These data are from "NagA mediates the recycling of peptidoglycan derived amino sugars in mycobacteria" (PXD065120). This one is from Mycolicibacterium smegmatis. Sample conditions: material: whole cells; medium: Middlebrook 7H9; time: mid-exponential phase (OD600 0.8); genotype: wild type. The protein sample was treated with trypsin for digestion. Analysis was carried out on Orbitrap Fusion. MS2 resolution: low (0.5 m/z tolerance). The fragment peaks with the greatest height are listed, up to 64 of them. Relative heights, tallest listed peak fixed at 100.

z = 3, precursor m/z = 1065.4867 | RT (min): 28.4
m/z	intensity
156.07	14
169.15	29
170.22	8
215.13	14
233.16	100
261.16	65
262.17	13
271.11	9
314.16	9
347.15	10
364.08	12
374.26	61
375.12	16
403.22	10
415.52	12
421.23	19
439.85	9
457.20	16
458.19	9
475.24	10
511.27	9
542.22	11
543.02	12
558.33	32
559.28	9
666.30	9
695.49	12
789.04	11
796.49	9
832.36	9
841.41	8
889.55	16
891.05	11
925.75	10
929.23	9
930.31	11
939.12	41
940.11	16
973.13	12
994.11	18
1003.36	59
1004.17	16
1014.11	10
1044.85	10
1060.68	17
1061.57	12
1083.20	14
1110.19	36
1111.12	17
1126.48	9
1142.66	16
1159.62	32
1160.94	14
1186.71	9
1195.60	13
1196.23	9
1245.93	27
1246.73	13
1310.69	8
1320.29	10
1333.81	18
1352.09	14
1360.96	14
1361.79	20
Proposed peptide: M[Oxidation]ILTTETAVVDKPADEDEHGHGHHHGHAH [99%]
Mods: oxidation on M1
Molecular formula: C134H200N44O46S
Mass error: -0.0 ppm
Share of listed intensity explained: 59%
Cleavages seen: 16 of 28
Neutral mass: 3193.438 Da
Residues the ladder does not order: M1-I2, T5-E6, T7-A8, P13-H21, H27-A28
Fragment ions: a2 at 233.16 | b2 at 261.16 | b3 at 374.26 | y18^2 at 1003.36 | y17^2 at 939.12 | y20^2 at 1110.19 | y21^2 at 1159.62 | y5 at 558.33 | y23^2 at 1245.93 | y4 at 421.23 | y18-H2O^2 at 994.11 | y19^2 at 1060.68 | b4-H2O at 457.20 | b3 isotope at 375.12 | y8 at 889.55 | y25^2 at 1360.96 | y1 at 156.07 | y3 at 364.08 | y6 at 695.49 | b25^3 at 925.75 | b4 at 475.24 | b28^3 at 1014.11 | y4-H2O at 403.22 | y5 isotope at 559.28 | y7 at 832.36